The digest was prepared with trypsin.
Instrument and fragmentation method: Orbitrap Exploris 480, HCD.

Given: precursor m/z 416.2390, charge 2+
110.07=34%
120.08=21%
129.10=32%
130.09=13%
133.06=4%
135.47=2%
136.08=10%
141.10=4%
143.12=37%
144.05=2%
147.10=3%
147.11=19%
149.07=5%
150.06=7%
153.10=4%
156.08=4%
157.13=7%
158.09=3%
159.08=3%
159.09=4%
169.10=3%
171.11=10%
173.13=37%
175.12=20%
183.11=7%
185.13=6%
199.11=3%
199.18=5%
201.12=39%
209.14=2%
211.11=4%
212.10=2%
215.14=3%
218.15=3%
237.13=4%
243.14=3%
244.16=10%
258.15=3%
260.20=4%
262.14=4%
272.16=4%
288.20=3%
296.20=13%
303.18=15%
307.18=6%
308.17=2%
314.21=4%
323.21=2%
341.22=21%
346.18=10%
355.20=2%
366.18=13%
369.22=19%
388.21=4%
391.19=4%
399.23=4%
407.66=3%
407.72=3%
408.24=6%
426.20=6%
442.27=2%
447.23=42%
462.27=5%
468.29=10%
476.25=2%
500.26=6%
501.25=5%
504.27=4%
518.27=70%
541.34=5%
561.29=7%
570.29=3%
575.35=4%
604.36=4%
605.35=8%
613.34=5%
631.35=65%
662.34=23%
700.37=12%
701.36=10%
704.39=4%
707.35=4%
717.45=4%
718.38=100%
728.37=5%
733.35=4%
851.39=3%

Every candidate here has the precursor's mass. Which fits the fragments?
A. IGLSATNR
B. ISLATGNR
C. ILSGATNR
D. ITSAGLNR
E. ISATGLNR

B, which is ISLATGNR. Matches (b and y ions) = 4 for A, 8 for B, 5 for C, 3 for D and 5 for E.

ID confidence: near certain
Labelled peaks: y7 718.38, y5 518.27, y6 631.35, y4 447.23, b2 201.12, a2 173.13, y1 175.12, b3-H2O 296.20, y7-H2O 700.37, y3 346.18, y7-NH3 701.36, b2-H2O 183.11, int(LA-CO) 157.13, int(LA) 185.13, y6-H2O^2+ 307.18, y5-H2O 500.26, y6-H2O 613.34, int(SLA) 272.16, b3 314.21, p-NH3^2+ 407.72, y1-NH3 158.09, int(TG) 159.08